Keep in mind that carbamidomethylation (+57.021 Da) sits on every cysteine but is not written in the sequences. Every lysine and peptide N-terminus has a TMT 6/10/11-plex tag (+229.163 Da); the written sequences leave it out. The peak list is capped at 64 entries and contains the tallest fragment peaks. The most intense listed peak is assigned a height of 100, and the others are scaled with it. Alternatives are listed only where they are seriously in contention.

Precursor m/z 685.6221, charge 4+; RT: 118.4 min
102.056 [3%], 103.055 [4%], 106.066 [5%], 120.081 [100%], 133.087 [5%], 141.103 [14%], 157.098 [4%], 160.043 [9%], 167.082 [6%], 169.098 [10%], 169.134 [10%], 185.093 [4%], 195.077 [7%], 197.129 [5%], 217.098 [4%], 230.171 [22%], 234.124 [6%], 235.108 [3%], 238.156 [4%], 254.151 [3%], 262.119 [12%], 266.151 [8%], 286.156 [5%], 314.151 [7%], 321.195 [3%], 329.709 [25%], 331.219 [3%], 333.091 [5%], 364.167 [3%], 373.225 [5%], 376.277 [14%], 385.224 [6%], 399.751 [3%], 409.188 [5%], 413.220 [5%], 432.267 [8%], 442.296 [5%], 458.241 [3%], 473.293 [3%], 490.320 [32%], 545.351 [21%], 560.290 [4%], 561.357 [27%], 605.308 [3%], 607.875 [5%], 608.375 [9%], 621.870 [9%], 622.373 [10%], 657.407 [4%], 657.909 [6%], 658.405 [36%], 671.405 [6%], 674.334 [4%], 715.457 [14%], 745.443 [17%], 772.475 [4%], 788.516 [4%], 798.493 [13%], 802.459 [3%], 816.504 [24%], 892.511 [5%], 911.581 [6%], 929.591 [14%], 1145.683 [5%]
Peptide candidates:
  TTLLGTIFS(+79.97)PVFNFFSPANK [confident, 99%]
Calculated monoisotopic mass: 2738.4490 Da
Error: +3.7 ppm
Bonds covered: 12 of 19
Order taken from the database: L4-G5, F8-F14
Assignments: y_1 (376.28) | y_2 (490.32) | y_3 (561.36) | y_4 (658.41) | y_4^2 (329.71) | y_5 (745.44) | y_5^2 (373.23) | y_6 (892.51) | b_1 (331.22) | b_2 (432.27) | b_3 (545.35) | b_5 (715.46) | b_6 (816.50) | b_7 (929.59) | y_2-NH3 (473.29) | y_4-NH3^2 (321.20) | b_6-H2O (798.49) | b_7-H2O (911.58) | b_9-H3PO4 (1145.68) | int. PA-CO (141.10) | int. SP-CO (157.10) | int. SP-H2O (167.08) | int. PA (169.10) | int. PV-CO (169.13) | int. SP (185.09) | int. PV (197.13) | int. FS-H2O (217.10) | int. FN-CO (234.12) | int. FS (235.11) | int. FN (262.12) | int. FNF (409.19) | int. PVFN (458.24) | int. PVFNF (605.31) | Imm-F (120.08) | tag ion (230.17)

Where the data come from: Material from Mus musculus was analysed. Sample conditions: method: TMT labelled, phosphopeptide enrichment, LC-MS/MS. The peptides come from proteins digested with trypsin. The method of fragmentation was HCD.